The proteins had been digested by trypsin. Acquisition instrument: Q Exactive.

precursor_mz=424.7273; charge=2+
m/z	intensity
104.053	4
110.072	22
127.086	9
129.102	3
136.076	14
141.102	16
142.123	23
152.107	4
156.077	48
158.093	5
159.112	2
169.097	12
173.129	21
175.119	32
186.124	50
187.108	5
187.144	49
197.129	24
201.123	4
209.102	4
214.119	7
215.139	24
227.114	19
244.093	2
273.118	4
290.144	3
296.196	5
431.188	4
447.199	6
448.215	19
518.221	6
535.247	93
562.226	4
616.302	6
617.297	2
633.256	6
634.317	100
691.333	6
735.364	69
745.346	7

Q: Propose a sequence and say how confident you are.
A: ITVSGTDR
Certainty: confident, 99%

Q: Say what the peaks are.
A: 175.119 = y1 +R; 290.144 = y2 +D; 448.215 = y4 +GT; 535.247 = y5 +S; 634.317 = y6 +V; 735.364 = y7 +T; 215.139 = b2 +IT; 158.093 = y1-NH3; 273.118 = y2-NH3; 431.188 = y4-NH3; 518.221 = y5-NH3; 616.302 = y6-H2O; 197.129 = b2-H2O; 296.196 = b3-H2O; 187.144 = a2; 159.112 = int. VS-CO; 169.097 = int. VS-H2O; 173.129 = int. TV-CO; 187.108 = int. VS; 201.123 = int. TV